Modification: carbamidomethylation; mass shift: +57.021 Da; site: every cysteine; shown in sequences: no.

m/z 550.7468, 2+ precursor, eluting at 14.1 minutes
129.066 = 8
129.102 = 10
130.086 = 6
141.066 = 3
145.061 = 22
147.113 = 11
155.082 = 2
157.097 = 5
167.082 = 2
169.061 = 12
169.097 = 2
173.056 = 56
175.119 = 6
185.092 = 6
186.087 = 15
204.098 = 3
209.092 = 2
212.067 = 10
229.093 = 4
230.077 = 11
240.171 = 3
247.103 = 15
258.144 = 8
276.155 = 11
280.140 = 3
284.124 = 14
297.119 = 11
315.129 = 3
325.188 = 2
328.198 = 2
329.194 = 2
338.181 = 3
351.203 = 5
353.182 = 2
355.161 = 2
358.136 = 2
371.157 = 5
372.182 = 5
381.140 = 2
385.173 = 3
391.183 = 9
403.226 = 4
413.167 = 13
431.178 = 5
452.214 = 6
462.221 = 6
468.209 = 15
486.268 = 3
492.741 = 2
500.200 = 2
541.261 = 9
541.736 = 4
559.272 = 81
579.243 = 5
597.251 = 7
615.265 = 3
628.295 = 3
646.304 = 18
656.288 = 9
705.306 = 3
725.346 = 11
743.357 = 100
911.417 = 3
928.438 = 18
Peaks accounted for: 129.102 y1-H2O, 130.086 y1-NH3, 145.061 a1, 147.113 y1, 157.097 int PS-CO, 167.082 int PS-H2O, 169.097 int PA, 173.056 b1, 185.092 int PS, 186.087 int GQ, 212.067 b2-H2O, 230.077 b2, 258.144 y2-H2O, 276.155 y2, 280.140 y5(2+), 284.124 int PAD, 353.182 int PSPA, 358.136 b3, 371.157 int SPAD, 372.182 y7(2+), 391.183 y3, 413.167 int PADE, 462.221 y4, 468.209 int PSPAD, 541.261 y5-H2O, 541.736 p-H2O(2+), 559.272 y5, 597.251 int PSPADE, 628.295 y6-H2O, 646.304 y6, 725.346 y7-H2O, 743.357 y7, 911.417 y9-NH3, 928.438 y9
Peptide candidates:
- [Carbamyl]-EGQPSPADEK, probability 99%
Modified residues: carbamylation on the N-terminus
Chemical formula: C44H69N13O20
Theoretical neutral mass: 1099.4782 Da
Precursor error: +0.8 ppm
From protein: Vacuolar protein sorting-associated protein 4B (VPS4B, O75351)
Species: Homo sapiens
Precursor neutral mass: 1099.479 Da

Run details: The sample originates from Homo sapiens. The sample: clinical group: histologically normal; time: adult; material: CD4+ T cells; extract: basic reversed-phase peptide fractionation; method: basic reversed-phase fractionation, LTQ Orbitrap Elite; fraction: 15. Digest: trypsin. The peptide ions were fragmented by HCD.